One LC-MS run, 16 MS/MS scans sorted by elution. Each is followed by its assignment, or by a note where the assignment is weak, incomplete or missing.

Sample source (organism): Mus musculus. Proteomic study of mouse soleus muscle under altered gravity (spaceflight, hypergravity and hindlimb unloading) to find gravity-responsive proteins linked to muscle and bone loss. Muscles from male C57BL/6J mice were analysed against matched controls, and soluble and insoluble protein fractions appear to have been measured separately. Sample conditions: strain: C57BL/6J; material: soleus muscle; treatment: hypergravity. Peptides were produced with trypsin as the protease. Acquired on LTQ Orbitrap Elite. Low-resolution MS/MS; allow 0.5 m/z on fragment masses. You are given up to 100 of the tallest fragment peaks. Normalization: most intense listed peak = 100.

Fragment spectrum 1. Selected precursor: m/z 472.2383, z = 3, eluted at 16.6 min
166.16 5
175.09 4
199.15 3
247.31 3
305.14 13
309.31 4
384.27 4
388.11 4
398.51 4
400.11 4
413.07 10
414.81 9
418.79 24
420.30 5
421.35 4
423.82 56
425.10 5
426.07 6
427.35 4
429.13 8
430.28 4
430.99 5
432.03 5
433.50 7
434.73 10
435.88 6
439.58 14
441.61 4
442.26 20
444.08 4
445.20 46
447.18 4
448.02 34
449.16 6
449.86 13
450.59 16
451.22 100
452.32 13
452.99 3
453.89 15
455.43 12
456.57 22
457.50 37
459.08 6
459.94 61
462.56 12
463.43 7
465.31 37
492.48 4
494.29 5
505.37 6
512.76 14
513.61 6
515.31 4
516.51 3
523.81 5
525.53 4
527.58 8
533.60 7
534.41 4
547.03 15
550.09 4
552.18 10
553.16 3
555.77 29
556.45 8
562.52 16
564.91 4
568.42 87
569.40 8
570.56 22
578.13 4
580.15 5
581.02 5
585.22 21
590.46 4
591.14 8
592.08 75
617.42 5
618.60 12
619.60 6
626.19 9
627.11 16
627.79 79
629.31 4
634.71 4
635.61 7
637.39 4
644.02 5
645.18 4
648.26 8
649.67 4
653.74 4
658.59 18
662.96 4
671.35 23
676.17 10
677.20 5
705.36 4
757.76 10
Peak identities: 305.14 = y3+, 420.30 = y4+, 423.82 = y8++, 585.22 = y10++, 658.59 = y11++, 555.77 = b9++, 552.18 = b4-NH3+, 553.16 = b4-NH3+ M+1
Putative IDs:
1. VM[Oxidation]K[Carbamidomethyl]HPTDLDASK - 25%
2. VM[Oxidation]KH[Carbamidomethyl]PTDLDASK - 5%

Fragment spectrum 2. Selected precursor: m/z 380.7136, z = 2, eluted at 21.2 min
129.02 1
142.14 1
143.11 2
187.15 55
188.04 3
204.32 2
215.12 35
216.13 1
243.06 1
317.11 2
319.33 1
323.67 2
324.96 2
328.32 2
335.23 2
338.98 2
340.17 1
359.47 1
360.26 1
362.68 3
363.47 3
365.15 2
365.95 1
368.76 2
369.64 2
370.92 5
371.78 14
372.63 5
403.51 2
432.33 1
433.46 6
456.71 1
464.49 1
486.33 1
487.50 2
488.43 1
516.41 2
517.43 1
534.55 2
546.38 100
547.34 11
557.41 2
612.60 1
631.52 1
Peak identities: 204.32 = y2+, 433.46 = y4+, 546.38 = y5+, 215.12 = b2+, 328.32 = b3+, 557.41 = b5+, 187.15 = a2+, 371.78 = prec-H2O++, 547.34 = y5+ M+1
Putative IDs:
1. TILNN[Deamidated]GK - 70%

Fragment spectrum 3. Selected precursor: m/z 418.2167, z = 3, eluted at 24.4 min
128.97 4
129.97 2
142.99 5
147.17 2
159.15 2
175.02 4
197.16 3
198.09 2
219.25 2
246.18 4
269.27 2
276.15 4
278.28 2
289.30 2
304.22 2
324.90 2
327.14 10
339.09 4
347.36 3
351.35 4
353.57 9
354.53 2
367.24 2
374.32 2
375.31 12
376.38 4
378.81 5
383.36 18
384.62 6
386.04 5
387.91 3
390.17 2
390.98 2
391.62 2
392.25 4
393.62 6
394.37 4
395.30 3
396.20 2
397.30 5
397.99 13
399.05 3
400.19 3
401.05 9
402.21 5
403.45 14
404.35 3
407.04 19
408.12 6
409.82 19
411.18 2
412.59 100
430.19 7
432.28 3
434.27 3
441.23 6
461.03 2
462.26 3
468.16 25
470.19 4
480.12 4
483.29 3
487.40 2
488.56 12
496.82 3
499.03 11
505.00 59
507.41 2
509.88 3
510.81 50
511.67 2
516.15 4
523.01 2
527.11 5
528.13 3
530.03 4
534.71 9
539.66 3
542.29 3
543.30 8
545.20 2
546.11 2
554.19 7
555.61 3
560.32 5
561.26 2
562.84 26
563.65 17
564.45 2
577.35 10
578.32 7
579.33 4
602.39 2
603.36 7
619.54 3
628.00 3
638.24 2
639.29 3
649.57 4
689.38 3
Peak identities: 147.17 = y1+, 392.25 = y3+, 534.71 = y8++, 562.84 = y9++, 430.19 = b4+, 488.56 = b8++, 577.35 = y4+ or b5+
Putative IDs:
1. KGEDFVK[Carbamidomethyl]NMK - 60%
2. KGE[Carbamidomethyl]DFVKNMK - 10%

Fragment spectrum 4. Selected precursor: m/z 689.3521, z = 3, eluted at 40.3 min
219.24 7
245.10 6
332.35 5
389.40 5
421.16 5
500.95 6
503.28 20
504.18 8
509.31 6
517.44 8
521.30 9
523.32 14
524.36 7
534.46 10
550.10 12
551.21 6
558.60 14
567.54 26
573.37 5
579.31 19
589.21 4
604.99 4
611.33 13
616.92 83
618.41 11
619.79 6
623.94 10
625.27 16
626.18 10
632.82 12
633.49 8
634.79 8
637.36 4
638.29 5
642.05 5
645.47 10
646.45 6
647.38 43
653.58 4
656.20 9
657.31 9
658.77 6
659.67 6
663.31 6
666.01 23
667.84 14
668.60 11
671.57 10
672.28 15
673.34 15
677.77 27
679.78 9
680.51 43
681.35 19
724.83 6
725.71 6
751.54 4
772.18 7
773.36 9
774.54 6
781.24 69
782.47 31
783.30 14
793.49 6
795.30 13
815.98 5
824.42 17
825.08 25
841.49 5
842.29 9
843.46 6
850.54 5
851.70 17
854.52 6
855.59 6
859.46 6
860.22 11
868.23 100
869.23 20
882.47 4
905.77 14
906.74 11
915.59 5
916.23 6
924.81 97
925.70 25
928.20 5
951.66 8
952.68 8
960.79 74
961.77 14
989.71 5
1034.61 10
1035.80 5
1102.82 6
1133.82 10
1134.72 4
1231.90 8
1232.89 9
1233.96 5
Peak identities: 503.28 = y5+, 618.41 = y6+, 667.84 = y12++, 781.24 = y14++, 824.42 = y15++, 924.81 = y17++, 616.92 = y17+++, 666.01 = y18+++, 219.24 = b2+, 619.79 = b11++, 960.79 = b18++, 773.36 = b14-H2O++, 951.66 = b18-H2O++, 550.10 = y10++ or y15+++, 579.31 = y16+++ or b16+++, 868.23 = y16++ or b16++, 504.18 = y5+ M+1
Putative IDs:
1. AFLSSPEHVNRPIN[Deamidated]GNGKQ - 85%

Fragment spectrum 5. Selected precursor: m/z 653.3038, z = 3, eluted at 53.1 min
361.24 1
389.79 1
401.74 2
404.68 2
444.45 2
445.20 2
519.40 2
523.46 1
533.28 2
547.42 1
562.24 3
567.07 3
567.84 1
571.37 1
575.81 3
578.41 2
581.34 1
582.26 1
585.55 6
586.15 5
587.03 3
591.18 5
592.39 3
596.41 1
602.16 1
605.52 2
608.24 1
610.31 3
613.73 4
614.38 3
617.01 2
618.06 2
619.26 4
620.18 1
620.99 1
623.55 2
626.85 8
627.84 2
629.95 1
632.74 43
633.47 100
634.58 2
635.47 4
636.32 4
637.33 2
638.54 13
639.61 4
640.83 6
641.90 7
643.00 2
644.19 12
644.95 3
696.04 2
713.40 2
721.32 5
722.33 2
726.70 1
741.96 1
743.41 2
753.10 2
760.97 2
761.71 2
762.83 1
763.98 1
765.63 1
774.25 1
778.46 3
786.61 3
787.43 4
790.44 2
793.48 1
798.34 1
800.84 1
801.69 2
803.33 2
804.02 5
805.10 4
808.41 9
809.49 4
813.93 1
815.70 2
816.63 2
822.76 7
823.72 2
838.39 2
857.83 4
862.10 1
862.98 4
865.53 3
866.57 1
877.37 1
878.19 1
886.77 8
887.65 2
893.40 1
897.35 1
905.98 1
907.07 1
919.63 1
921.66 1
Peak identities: 721.32 = y6+, 808.41 = y7+, 533.28 = b4+, 644.19 = b6-NH3+, 633.47 = a6+, 722.33 = y6+ M+1, 809.49 = y7+ M+1
Putative IDs:
1. [Carbamidomethyl]-AKEFGASEC[Carbamidomethyl]ISPQDFSK - 15%
2. AKEFGASE[Carbamidomethyl]C[Carbamidomethyl]ISPQDFSK - 10%
3. AK[Carbamidomethyl]EFGASEC[Carbamidomethyl]ISPQDFSK - 5%
4. AKE[Carbamidomethyl]FGASEC[Carbamidomethyl]ISPQDFSK - 5%

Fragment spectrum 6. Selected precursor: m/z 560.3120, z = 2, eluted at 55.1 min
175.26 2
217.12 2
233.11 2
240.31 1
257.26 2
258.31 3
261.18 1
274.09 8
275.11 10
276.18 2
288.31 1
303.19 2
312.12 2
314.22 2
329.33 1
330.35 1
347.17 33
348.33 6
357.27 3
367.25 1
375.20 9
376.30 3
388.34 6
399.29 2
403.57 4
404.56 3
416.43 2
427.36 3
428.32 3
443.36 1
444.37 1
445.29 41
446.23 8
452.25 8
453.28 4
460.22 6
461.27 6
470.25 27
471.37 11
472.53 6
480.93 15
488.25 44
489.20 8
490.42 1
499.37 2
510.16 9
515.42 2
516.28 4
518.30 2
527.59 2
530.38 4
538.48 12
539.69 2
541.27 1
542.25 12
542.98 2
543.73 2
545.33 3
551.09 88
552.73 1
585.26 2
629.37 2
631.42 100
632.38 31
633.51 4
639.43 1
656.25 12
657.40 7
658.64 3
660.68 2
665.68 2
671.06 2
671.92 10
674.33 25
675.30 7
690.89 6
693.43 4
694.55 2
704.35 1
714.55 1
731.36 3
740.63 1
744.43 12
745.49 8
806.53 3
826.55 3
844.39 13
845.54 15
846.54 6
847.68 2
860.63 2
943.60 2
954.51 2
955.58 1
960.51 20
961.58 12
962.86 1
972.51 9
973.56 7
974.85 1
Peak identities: 275.11 = y2+, 446.23 = y3+, 545.33 = y4+, 632.38 = y5+, 375.20 = b3+, 488.25 = b4+, 674.33 = b6+, 845.54 = b7+, 973.56 = b8+, 428.32 = y3-H2O+, 357.27 = b3-H2O+, 470.25 = b4-H2O+, 656.25 = b6-H2O+, 347.17 = a3+, 460.22 = a4+, 551.09 = prec-H2O++, 376.30 = b3+ M+1, 471.37 = b4-H2O+ M+1, 489.20 = b4+ M+1, 633.51 = y5+ M+1, 675.30 = b6+ M+1, 846.54 = b7+ M+1
Putative IDs:
1. NPYLSVK[Carbamyl]QK - 90%

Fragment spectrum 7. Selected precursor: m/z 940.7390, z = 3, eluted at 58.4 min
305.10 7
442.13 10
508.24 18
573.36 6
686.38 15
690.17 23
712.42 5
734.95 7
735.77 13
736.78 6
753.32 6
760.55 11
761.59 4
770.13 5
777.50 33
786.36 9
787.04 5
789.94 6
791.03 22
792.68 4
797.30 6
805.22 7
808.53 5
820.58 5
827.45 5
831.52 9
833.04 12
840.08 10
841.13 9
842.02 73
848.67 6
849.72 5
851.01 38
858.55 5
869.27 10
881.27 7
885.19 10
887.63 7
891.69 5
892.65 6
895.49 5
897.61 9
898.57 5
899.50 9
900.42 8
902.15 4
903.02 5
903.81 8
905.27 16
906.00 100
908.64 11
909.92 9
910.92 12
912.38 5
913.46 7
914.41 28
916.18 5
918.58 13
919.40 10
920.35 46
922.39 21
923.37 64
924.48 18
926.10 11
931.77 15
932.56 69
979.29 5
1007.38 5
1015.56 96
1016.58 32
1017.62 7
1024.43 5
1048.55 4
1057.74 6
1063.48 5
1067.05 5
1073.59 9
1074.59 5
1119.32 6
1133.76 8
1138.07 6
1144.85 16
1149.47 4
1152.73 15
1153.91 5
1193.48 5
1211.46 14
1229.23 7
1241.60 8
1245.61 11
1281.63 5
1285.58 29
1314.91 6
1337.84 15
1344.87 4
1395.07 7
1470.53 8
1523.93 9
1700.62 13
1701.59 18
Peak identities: 760.55 = y8+, 831.52 = y9+, 918.58 = y10+, 1015.56 = y11+, 508.24 = y11++, 1144.85 = y12+, 1344.87 = y14+, 1193.48 = y22++, 922.39 = b7+, 903.81 = b14++, 1337.84 = b24++, 686.38 = y7-NH3+, 905.27 = b7-NH3+, 1245.61 = y13+ or b22++, 761.59 = y8+ M+1, 1016.58 = y11+ M+1
Putative IDs:
1. [Carbamidomethyl]-M[Oxidation]TEQPMMC[Carbamidomethyl]AYC[Carbamidomethyl]VTEPSAGSDVAAIK - 20%
2. [Carbamidomethyl]-MTEQPM[Oxidation]MC[Carbamidomethyl]AYC[Carbamidomethyl]VTEPSAGSDVAAIK - 10%

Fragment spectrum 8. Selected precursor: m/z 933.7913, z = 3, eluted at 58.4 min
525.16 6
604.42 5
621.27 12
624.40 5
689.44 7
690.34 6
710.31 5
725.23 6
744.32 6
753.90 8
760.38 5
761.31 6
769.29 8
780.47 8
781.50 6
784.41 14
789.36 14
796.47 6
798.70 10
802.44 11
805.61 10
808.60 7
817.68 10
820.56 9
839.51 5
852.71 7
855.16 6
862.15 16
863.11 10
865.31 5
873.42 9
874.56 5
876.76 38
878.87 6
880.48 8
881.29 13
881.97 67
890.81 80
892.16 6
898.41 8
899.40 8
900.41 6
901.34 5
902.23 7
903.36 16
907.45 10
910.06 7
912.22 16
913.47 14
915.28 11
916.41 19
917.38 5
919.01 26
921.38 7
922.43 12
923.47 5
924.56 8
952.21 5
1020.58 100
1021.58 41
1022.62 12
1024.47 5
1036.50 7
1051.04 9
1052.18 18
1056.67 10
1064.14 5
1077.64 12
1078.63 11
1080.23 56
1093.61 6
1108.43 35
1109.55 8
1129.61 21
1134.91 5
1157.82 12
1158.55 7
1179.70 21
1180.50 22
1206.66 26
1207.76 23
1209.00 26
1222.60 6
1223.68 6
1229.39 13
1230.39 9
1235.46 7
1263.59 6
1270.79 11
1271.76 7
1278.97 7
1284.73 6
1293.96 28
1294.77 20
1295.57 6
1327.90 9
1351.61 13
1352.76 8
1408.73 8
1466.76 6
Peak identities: nothing assigned
Putative IDs: no peptide assigned

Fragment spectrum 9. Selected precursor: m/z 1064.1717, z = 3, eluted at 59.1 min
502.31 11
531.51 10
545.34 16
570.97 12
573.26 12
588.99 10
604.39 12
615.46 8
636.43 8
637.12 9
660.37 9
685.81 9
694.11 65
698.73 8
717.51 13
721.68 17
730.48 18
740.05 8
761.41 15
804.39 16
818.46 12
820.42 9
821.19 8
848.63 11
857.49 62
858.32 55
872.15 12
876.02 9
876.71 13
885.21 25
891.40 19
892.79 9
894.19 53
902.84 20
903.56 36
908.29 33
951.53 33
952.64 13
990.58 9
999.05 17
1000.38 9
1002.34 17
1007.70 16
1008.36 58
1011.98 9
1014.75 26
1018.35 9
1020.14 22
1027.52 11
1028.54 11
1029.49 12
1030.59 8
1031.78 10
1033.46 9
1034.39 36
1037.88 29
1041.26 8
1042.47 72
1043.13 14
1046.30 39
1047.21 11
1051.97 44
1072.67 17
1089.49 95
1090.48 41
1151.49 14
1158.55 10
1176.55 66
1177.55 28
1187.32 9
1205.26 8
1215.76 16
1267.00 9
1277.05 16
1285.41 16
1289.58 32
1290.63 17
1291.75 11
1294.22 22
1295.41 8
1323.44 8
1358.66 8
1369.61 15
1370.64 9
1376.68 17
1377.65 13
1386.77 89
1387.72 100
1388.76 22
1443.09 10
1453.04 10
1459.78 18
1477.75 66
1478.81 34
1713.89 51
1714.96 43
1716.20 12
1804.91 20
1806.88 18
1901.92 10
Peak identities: 604.39 = y5+, 717.51 = y6+, 804.39 = y7+, 891.40 = y8+, 1386.77 = y13+, 694.11 = y13++, 1713.89 = y16+, 857.49 = y16++, 908.29 = y17++, 1187.32 = y23++, 1215.76 = y24++, 660.37 = b6+, 761.41 = b7+, 818.46 = b8+, 1376.68 = b14+, 1477.75 = b15+, 1804.91 = b18+, 902.84 = b18++, 1294.22 = b26++, 1358.66 = b14-H2O+, 730.48 = b15-H2O++, 588.99 = b12++ or y11++, 951.53 = y18++ or b19++, 999.05 = b20-H2O++ or y19-H2O++, 1008.36 = y19++ or b20++, 1042.47 = b21-H2O++ or y20-H2O++, 1051.97 = b21++ or y20++, 1089.49 = y10+ or b11+, 1158.55 = b12-H2O+ or y11-H2O+, 1176.55 = y11+ or b12+, 1289.58 = b13+ or y12+, 1901.92 = y18+ or b19+, 1377.65 = b14+ M+1, 1478.81 = b15+ M+1, 1714.96 = y16+ M+1
Putative IDs:
1. RSN[Deamidated]SVDTGPSSSLSTPTEPLSPTSSLGEERN - 65%
2. R[Deamidated]SNSVDTGPSSSLSTPTEPLSPTSSLGEERN - 20%

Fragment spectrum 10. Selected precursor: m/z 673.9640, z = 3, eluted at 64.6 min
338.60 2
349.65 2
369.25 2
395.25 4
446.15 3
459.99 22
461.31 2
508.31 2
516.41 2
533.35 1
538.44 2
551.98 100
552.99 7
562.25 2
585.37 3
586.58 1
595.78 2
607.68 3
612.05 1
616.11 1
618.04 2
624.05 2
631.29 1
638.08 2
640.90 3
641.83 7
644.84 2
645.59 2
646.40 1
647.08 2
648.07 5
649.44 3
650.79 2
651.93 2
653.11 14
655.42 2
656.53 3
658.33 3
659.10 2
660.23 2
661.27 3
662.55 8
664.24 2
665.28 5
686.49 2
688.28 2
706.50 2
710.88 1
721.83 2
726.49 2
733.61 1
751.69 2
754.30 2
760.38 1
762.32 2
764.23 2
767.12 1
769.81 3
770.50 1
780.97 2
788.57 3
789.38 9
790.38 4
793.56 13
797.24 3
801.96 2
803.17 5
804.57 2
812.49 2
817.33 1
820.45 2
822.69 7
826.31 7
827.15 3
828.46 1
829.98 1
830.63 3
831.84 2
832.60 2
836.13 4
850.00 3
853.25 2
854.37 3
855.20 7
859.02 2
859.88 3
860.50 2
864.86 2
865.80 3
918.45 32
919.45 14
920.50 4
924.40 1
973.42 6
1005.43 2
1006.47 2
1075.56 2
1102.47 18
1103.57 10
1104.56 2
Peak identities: nothing assigned
Putative IDs: none found

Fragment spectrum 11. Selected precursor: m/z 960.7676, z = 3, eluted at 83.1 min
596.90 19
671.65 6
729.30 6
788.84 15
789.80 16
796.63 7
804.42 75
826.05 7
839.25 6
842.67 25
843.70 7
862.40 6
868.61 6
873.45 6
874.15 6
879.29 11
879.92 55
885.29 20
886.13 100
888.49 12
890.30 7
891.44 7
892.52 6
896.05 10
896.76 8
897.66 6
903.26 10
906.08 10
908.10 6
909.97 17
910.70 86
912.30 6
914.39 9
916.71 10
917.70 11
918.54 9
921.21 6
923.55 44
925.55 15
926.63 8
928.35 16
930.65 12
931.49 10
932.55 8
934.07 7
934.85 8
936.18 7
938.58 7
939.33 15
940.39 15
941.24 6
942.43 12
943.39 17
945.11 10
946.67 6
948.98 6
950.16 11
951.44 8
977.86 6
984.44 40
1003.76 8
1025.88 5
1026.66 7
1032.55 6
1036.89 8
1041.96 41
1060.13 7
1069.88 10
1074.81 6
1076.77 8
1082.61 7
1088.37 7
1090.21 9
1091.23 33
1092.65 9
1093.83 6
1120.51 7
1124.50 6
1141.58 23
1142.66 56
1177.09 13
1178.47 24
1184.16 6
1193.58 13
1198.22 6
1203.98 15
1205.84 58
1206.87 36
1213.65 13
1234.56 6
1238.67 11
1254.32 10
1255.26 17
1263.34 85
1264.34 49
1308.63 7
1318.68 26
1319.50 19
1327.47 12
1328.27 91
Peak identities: 729.30 = y5+, 596.90 = y9++, 788.84 = y12++, 910.70 = y14++, 984.44 = y15++, 1041.96 = y16++, 1091.23 = y17++, 1205.84 = y20++, 804.42 = y20+++, 1263.34 = y21++, 1327.47 = y22++, 1076.77 = b19++, 914.39 = y7-NH3+
Putative IDs:
1. LLENGATVDFQ[Deamidated]DRLDC[Carbamidomethyl]TAMHWAC[Carbamidomethyl]R - 75%
2. LLEN[Deamidated]GATVDFQDRLDC[Carbamidomethyl]TAMHWAC[Carbamidomethyl]R - 10%

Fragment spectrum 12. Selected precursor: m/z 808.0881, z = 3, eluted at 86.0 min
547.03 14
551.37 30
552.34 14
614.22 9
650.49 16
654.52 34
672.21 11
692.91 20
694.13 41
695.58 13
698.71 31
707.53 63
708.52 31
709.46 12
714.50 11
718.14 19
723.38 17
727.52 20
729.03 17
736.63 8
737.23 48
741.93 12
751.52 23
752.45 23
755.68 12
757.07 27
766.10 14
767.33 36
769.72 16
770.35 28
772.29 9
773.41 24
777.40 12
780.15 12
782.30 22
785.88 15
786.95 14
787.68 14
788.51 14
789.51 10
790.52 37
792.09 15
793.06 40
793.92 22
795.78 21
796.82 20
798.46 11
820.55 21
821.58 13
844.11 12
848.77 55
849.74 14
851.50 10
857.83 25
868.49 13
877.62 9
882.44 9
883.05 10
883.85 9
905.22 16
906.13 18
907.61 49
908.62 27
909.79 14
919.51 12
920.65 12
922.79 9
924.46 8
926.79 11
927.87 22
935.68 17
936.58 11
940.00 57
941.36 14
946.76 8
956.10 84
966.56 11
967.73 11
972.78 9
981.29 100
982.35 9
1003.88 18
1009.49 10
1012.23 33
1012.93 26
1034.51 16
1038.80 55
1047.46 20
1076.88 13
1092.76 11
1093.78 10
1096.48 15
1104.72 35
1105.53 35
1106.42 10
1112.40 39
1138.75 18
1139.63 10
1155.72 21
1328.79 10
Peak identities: 723.38 = y6+, 851.50 = y7+, 966.56 = y8+, 692.91 = y12++, 848.77 = y15++, 905.22 = y16++, 1012.23 = y18++, 614.22 = b6+, 727.52 = b7+, 729.03 = b14++, 981.29 = b18++, 1138.75 = b21++ or y10+
Putative IDs:
1. N[Deamidated]GVKITLPVDFVTADKFDENAK - 85%

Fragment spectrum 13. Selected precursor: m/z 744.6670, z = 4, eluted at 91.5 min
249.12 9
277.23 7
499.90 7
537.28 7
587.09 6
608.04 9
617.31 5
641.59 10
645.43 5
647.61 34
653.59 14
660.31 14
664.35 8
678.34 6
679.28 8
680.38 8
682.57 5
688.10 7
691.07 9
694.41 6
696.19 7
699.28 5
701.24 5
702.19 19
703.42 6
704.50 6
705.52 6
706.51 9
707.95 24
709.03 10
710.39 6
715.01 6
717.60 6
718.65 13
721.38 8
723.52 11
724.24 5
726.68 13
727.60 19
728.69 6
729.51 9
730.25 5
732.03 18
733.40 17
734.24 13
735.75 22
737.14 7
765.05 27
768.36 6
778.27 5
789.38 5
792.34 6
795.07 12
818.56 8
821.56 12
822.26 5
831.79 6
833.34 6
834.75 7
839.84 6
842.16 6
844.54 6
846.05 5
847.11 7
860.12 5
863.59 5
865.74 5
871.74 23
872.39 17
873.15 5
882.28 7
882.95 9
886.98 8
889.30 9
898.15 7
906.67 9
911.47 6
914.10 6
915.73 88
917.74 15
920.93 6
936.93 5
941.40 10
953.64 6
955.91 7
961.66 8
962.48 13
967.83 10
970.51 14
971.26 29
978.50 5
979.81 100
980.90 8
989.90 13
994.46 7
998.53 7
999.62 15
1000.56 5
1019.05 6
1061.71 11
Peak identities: nothing assigned
Putative IDs: no peptide assigned

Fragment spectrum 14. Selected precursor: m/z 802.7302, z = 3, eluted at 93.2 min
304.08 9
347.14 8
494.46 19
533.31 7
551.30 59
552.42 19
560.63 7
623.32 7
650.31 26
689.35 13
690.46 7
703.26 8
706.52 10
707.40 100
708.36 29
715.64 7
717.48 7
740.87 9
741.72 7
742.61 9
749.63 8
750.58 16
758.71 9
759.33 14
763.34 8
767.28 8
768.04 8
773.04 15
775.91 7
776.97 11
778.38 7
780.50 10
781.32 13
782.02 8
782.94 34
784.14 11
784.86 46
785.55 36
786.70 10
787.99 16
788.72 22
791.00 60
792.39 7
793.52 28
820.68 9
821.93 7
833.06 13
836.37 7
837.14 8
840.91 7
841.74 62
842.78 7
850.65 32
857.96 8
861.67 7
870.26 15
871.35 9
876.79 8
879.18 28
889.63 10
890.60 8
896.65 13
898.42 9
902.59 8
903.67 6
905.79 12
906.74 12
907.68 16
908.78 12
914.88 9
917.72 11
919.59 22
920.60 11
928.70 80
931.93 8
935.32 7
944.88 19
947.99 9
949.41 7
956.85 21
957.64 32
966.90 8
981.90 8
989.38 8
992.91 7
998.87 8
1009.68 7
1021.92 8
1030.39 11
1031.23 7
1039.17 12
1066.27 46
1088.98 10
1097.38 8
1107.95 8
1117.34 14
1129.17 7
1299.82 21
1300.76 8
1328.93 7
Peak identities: 347.14 = y3+, 494.46 = y4+, 551.30 = y5+, 650.31 = y6+, 707.40 = y7+, 820.68 = y8+, 907.68 = y9+, 919.59 = b8+, 750.58 = b12++, 850.65 = b14++, 879.18 = b15++, 928.70 = b16++, 1066.27 = b19++, 533.31 = y5-H2O+, 689.35 = y7-H2O+, 889.63 = y9-H2O+, 902.59 = b8-NH3+, 784.86 = b13-H2O++, 841.74 = b14-H2O++, 552.42 = y5+ M+1, 708.36 = y7+ M+1, 920.60 = b8+ M+1
Putative IDs:
1. LVDSKNFDDYMK[Carbamyl]SLGVGFATR - 85%

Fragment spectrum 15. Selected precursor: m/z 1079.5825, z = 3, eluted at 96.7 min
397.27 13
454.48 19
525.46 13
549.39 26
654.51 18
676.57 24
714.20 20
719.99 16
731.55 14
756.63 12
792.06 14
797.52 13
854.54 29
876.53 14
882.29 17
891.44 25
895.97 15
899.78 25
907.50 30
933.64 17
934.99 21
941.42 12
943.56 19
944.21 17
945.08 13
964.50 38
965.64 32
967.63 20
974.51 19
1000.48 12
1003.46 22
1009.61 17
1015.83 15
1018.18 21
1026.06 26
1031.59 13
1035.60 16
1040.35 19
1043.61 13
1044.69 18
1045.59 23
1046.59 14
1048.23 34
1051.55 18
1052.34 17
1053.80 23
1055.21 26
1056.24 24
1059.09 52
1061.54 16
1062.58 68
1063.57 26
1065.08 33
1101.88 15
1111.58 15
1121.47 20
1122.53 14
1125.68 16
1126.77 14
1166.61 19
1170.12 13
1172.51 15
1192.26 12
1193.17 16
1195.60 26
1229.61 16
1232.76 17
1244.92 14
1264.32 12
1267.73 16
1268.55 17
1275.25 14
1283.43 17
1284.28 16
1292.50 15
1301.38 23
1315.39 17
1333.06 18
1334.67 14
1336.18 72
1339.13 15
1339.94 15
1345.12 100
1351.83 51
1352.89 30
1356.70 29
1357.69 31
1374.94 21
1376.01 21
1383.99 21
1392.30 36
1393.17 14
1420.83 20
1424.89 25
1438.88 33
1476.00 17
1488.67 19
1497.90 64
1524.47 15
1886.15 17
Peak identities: 454.48 = y4+, 525.46 = y5+, 654.51 = y6+, 854.54 = y8+, 967.63 = y9+, 1125.68 = y11+, 1351.83 = y13+, 676.57 = y13++, 1438.88 = y14+, 719.99 = y14++, 1345.12 = y27++, 549.39 = b4+, 1111.58 = b10+, 1424.89 = b13+, 756.63 = b14++, 1886.15 = b18+, 943.56 = b18++, 1192.26 = b23++, 1292.50 = b25++, 1356.70 = b26++, 1392.30 = b27++, 1420.83 = y14-H2O+, 1283.43 = b25-H2O++, 1126.77 = y11+ M+1, 1352.89 = y13+ M+1
Putative IDs:
1. [Carbamyl]-KYTLPPGVDPTLVSSSLSPEGTLTVEAPLPK - 20%
2. K[Carbamyl]YTLPPGVDPTLVSSSLSPEGTLTVEAPLPK - 15%

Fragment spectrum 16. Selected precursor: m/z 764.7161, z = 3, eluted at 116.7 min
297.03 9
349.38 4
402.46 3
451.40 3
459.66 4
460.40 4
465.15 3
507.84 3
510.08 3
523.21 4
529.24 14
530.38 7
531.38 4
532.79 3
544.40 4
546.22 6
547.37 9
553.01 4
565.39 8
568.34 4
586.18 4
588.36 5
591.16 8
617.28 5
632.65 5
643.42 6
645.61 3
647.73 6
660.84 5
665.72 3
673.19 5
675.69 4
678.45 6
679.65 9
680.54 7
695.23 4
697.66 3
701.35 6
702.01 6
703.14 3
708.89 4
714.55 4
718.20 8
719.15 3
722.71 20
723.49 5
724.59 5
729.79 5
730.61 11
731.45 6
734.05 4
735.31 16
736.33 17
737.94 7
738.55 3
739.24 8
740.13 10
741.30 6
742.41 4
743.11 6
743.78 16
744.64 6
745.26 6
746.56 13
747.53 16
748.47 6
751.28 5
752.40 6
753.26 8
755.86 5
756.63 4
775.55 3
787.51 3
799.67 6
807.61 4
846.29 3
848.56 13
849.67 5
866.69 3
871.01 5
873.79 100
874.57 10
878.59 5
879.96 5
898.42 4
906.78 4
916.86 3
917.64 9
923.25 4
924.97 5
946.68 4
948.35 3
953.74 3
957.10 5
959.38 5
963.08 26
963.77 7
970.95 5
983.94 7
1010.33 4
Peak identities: 565.39 = y5+, 678.45 = y6+, 848.56 = y8+, 873.79 = y16++, 297.03 = b3+, 722.71 = b13++, 529.24 = b5-H2O+, 547.37 = b5+ or y5-H2O+, 530.38 = b5-H2O+ M+1, 849.67 = y8+ M+1
Putative IDs:
1. Q[Ammonia-loss]GQYSPMAIEEQVAVIYAGVR - 35%
2. QGQ[Ammonia-loss]YSPMAIEEQVAVIYAGVR - 35%